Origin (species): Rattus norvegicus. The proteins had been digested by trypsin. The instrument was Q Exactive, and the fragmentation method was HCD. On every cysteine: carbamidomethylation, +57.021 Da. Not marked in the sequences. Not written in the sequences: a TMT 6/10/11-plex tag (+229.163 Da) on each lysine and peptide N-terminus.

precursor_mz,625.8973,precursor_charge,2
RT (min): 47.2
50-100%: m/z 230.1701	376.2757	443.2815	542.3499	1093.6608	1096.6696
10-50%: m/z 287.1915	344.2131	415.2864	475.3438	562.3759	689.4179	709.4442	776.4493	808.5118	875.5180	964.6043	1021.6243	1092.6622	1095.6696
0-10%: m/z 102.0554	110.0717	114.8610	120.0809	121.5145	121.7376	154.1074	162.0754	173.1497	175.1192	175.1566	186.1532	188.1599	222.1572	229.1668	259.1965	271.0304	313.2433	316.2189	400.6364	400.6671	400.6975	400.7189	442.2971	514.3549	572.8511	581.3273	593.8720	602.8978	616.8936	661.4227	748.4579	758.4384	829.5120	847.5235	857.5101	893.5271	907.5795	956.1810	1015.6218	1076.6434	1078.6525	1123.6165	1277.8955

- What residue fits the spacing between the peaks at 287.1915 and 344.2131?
  The separation is 57.0216, consistent with glycine (G) at residue mass 57.0215.

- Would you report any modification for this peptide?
  No modifications to list.

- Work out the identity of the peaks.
  376.2757: y1 +K; 475.3438: y2 +V; 562.3759: y3 +S; 709.4442: y4 +F; 808.5118: y5 +V; 907.5795: y6 +V; 964.6043: y7 +G; 287.1915: b1 +G; 344.2131: b2 +G; 443.2815: b3 +V; 542.3499: b4 +V; 689.4179: b5 +F; 776.4493: b6 +S; 875.5180: b7 +V; 758.4384: b6-H2O; 857.5101: b7-H2O; 259.1965: a1; 316.2189: a2; 415.2864: a3; 514.3549: a4; 661.4227: a5; 748.4579: a6; 847.5235: a7; 616.8936: precursor-H2O++; 120.0809: immonium F; 230.1701: whole tag

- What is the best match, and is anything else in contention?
  GGVVFSVK
Match probability: 99%

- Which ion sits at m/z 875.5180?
  Ion: b7. m/z: 875.5180. Corresponds to the first 7 residues (GGVVFSV), charge 1+.